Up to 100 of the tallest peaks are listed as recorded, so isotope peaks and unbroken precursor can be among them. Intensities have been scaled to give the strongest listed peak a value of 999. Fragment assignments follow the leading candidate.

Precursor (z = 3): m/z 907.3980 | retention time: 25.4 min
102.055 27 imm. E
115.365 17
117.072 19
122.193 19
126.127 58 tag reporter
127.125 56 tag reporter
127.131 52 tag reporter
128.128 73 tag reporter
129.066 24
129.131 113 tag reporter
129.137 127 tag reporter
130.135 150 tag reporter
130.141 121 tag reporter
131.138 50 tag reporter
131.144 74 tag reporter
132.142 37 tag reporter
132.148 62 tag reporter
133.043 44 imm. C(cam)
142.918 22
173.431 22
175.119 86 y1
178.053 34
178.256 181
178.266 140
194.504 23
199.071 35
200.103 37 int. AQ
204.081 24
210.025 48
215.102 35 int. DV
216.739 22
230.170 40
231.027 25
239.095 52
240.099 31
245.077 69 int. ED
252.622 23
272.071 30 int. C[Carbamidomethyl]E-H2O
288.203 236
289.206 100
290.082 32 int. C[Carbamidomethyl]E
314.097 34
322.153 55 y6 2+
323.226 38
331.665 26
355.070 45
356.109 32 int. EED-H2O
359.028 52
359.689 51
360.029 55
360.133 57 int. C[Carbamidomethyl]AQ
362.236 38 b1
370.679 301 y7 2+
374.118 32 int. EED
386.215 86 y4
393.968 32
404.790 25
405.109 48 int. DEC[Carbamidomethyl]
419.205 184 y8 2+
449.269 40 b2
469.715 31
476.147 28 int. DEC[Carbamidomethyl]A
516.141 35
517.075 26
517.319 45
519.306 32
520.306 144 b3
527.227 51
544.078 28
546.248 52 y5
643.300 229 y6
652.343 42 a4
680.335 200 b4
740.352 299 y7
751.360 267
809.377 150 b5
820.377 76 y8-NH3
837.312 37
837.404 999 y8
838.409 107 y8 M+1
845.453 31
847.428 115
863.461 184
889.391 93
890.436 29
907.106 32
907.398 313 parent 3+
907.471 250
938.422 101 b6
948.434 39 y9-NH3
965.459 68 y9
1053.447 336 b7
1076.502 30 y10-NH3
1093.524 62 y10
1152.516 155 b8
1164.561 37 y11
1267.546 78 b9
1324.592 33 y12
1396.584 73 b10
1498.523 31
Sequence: [TMTpro]-GSAC[Carbamidomethyl]EEDVDEC[Carbamidomethyl]AQQPPPC[Carbamidomethyl]GPGR
Posterior probability: 99%
Formula: C102[13C]7H171N31[15N]2O42S3
Cleavages seen: 19 of 21
Source protein: Latent-transforming growth factor beta-binding protein 4 (Ltbp4, Q8K4G1)
Protein's organism: Mus musculus

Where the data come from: Derived from Mus musculus. Recorded for this sample: material: heart. The proteins underwent trypsin digestion. Data were collected with HCD fragmentation on Orbitrap Fusion Lumos.